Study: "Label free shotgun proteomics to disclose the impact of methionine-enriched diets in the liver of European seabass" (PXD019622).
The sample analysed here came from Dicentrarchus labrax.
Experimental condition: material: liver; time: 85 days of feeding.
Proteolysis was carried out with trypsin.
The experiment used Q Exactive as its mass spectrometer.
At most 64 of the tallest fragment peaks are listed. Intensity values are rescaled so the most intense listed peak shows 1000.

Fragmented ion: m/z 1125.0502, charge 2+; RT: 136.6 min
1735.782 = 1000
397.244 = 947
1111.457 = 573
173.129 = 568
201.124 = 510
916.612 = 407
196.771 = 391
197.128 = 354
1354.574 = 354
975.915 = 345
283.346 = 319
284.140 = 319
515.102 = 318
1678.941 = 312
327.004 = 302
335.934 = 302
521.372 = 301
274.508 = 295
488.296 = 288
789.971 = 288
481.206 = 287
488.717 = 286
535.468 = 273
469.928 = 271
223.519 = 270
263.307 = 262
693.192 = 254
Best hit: SILTVPWVELGGEC[+57.0215]NISC[+57.0215]SK 60%
Fragment matches: a2 at 173.129 | b2 at 201.124 | b4-H2O at 397.244 | y4 at 481.206 | y10 at 1111.457 | y15 at 1735.782